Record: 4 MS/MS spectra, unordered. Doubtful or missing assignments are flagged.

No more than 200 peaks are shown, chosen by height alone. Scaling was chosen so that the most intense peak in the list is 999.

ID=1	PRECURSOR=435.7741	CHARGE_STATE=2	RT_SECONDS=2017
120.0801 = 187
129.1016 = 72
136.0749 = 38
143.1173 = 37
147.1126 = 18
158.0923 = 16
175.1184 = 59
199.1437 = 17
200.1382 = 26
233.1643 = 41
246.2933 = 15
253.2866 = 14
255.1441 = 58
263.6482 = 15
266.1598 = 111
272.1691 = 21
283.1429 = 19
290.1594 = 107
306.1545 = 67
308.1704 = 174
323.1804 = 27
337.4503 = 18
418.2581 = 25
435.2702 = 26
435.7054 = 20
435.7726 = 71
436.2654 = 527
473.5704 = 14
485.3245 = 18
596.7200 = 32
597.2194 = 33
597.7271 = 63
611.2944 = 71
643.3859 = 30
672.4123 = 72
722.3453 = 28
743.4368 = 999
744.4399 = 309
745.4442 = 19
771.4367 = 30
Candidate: no reliable match

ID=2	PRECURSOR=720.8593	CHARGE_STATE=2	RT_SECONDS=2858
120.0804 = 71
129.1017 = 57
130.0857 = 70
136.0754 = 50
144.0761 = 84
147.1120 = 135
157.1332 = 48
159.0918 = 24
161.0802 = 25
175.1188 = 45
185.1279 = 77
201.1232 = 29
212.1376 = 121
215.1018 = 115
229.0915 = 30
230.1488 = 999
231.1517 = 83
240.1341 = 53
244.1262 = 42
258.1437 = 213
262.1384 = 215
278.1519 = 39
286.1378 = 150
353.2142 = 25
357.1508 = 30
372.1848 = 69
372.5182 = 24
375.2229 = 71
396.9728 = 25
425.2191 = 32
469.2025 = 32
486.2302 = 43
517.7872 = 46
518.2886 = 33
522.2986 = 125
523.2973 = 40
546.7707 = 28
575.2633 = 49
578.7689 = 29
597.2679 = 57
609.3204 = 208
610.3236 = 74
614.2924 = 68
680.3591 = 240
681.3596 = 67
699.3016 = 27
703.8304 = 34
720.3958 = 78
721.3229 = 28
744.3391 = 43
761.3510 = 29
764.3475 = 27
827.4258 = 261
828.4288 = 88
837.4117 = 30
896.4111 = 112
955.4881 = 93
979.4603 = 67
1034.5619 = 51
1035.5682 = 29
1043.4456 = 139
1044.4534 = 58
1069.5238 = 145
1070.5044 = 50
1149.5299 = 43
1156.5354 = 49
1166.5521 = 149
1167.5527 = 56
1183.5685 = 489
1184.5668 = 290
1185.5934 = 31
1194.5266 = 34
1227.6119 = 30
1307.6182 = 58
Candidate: EKNNGTM(ox)DKFLK (prob. 0.50); or none of these (prob. 0.50)
Identified fragments: y_1 +K at 147.1120, y_8 at 955.4881, y_9 +N at 1069.5238, y_10 +N at 1183.5685, b_2 +EK at 258.1437, b_3 +N at 372.1848, b_4 +N at 486.2302, y_1-H2O at 129.1017, y_1-NH3 at 130.0857, y_10-NH3 at 1166.5521, b_2-H2O at 240.1341, b_4-NH3 at 469.2025, a_2 at 230.1488, int(NN) at 229.0915, int(DK) at 244.1262, F immonium at 120.0804, a_2 isotope at 231.1517, y_10-NH3 isotope at 1167.5527, y_10 isotope at 1184.5668

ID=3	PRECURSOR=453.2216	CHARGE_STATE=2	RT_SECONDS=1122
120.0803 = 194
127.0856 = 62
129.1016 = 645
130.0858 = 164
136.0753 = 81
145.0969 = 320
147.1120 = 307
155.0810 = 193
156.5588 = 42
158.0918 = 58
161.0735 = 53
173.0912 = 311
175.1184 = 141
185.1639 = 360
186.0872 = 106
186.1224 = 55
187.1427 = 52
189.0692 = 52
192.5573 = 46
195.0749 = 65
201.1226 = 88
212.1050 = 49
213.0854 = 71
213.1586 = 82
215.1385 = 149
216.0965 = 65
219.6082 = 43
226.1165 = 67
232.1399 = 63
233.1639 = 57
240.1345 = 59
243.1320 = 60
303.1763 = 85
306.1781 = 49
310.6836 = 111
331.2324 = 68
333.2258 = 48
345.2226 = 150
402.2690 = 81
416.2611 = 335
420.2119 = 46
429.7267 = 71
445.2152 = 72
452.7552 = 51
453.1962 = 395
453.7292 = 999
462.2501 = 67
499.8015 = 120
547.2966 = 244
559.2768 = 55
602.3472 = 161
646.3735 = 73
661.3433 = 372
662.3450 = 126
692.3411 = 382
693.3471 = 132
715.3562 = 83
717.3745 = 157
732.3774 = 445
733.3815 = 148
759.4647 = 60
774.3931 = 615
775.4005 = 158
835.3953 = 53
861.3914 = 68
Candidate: MGDAEAALK (prob. 0.95)
Mass error: -4.2 ppm | Source protein: Signal recognition particle subunit SRP72 (srpa-72, P91240) | Location: 344-352
Identified fragments: y_1 +K at 147.1120, y_3 +AL at 331.2324, y_4 +A at 402.2690, y_6 +AE at 602.3472, y_7 +D at 717.3745, y_8 +G at 774.3931, b_2 +MG at 189.0692, y_1-H2O at 129.1016, y_1-NH3 at 130.0858, a_2 at 161.0735, y_8 isotope at 775.4005

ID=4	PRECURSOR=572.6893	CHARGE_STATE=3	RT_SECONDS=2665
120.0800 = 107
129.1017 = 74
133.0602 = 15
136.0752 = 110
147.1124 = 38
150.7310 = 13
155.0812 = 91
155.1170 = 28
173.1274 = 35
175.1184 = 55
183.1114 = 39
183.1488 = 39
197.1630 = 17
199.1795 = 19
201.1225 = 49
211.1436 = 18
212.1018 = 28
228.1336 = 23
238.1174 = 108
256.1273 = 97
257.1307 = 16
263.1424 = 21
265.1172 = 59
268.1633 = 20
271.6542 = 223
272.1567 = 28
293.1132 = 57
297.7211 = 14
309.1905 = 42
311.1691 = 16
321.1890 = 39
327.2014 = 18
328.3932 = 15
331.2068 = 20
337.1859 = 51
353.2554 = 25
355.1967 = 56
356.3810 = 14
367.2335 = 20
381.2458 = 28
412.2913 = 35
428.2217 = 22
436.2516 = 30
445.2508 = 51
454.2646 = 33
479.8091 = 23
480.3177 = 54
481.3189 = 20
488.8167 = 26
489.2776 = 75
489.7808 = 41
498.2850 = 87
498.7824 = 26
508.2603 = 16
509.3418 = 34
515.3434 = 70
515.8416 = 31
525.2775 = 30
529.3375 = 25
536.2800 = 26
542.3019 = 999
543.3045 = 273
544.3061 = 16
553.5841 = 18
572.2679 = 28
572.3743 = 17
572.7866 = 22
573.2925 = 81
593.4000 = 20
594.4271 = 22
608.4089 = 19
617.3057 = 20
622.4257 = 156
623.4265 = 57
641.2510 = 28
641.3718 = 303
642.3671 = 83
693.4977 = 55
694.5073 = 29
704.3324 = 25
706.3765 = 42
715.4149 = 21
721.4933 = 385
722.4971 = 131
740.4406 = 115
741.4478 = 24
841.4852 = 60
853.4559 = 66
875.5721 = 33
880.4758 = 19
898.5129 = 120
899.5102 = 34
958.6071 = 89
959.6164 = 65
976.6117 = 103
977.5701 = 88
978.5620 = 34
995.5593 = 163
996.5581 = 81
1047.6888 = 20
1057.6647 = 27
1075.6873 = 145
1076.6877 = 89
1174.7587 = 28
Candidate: not identified

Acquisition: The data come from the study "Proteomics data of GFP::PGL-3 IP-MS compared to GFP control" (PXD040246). Organism: Caenorhabditis elegans. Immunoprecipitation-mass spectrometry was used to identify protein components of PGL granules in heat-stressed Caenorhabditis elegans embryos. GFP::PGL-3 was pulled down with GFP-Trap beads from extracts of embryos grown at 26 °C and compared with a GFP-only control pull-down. Recorded for this sample: material: embryos; treatment: heat stress (26 °C); extract: GFP-Trap immunoprecipitation. Digestion of the proteins employed trypsin. Spectra were recorded on Orbitrap Exploris 480 using HCD fragmentation.